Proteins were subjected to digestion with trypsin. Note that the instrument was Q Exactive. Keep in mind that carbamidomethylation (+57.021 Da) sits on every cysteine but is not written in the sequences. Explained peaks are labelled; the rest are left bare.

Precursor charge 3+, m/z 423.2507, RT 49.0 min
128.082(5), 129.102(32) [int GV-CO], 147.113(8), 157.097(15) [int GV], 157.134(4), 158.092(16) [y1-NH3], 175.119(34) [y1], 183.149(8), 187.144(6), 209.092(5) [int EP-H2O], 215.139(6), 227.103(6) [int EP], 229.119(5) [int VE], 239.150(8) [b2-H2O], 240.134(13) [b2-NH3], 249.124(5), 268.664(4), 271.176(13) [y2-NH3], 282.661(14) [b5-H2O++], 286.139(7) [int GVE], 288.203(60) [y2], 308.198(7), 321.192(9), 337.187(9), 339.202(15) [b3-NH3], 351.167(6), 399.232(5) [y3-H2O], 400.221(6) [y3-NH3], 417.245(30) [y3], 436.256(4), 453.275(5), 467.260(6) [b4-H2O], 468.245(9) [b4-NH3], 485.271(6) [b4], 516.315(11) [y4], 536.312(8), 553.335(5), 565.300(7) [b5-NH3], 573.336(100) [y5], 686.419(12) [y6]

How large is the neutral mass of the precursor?
(m/z − 1.00728) × 3 = 1266.730 Da.

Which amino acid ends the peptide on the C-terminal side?
Arginine (R).

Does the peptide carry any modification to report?
No, none.

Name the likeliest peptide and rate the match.
QKVEPLGVELR
Match probability: 99%

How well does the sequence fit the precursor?
The calculated m/z is 423.2505, so the error is +0.5 ppm.

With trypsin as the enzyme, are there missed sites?
No cut occurred after K2, so the count is 1.